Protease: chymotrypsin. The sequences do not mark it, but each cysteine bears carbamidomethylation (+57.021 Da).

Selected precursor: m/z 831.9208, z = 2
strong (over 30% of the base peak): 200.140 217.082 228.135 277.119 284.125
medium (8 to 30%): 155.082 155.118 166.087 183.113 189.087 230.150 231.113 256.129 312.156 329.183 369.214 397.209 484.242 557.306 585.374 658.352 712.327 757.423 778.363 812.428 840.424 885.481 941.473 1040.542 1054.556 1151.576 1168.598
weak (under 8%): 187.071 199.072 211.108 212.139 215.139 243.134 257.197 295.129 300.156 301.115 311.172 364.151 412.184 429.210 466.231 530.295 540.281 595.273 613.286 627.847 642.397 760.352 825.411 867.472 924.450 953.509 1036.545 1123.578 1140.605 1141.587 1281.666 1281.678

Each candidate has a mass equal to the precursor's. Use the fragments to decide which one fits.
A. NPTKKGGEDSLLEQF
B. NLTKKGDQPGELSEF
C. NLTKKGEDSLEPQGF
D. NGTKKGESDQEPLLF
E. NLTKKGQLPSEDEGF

Option B, NLTKKGDQPGELSEF. Matched fragment ions of the b and y series: 2 for A, 11 for B, 5 for C, 1 for D and 5 for E.

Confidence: almost certain, 99%
Fragment assignments:
155.08 → int(PG)
166.09 → y1+
187.07 → int(GE)
189.09 → int(SE-CO)
199.07 → int(SE-H2O)
200.14 → a2+
211.11 → b2-NH3+
212.14 → int(TK-H2O)
215.14 → int(LT)
217.08 → int(SE)
228.14 → b2+
230.15 → int(TK)
243.13 → int(EL)
257.20 → int(KK)
277.12 → y2-H2O+
284.13 → int(PGE)
295.13 → y2+
300.16 → int(GEL)
301.12 → int(GDQ)
311.17 → b3-H2O+
312.16 → b3-NH3+
329.18 → b3+
364.15 → y3-H2O+
397.21 → int(PGEL)
412.18 → int(QPGE)
429.21 → int(KGDQ)
484.24 → int(PGELS)
585.37 → b5+
595.27 → y11-NH3++
613.29 → int(PGELSE)
642.40 → b6+
757.42 → b7+
760.35 → y7-H2O+
778.36 → y7+
867.47 → b8-H2O+
885.48 → b8+
1140.61 → a11+
1151.58 → b11-NH3+
1168.60 → b11+
1281.68 → b12+